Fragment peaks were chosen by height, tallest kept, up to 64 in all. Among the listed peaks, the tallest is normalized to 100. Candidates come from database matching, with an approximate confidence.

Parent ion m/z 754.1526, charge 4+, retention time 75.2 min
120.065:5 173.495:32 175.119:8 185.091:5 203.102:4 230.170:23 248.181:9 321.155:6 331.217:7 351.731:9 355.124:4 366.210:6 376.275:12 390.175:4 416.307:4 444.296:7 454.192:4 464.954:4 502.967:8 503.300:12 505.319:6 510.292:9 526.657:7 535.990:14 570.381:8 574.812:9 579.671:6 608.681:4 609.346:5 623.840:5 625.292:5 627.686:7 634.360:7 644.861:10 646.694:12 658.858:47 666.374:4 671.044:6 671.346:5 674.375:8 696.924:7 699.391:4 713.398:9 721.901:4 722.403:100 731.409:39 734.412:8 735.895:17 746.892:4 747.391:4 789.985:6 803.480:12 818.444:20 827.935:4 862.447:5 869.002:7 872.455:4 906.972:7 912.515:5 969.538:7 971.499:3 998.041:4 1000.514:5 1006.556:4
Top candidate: (+229.16)-TDK(+229.16)TDEPAPGPSSAQAALSPEEK(+229.16) [confident]
PTMs: a TMT 6/10/11-plex tag on the N-terminus, a TMT 6/10/11-plex tag on K3 and a TMT 6/10/11-plex tag on K23
Theoretical neutral mass: 3012.5860 Da
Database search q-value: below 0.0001
Observed mass: 3012.581 Da
Residues the ladder does not order: D2-D5, P7-A8, P9-G10, P11-S12, S13-A14, Q15-L18
Assignments: [(230.17, "cleaved tag"), (331.22, "b1"), (366.21, "y4^2+"), (376.28, "y1"), (505.32, "y2"), (510.29, "b5^2+"), (574.81, "b6^2+"), (634.36, "y3"), (658.86, "b8^2+"), (713.40, "y4-H2O"), (731.41, "y4"), (735.90, "b10^2+"), (818.44, "y5"), (827.94, "b12^2+"), (862.45, "b13-H2O^2+"), (906.97, "b14^2+")]

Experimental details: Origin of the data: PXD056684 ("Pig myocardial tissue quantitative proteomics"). Biological source: Sus scrofa domesticus. The sample: strain: Large White; material: myocardial tissue. The peptides come from proteins digested with trypsin. Fragmentation by HCD; spectra measured on Orbitrap Fusion.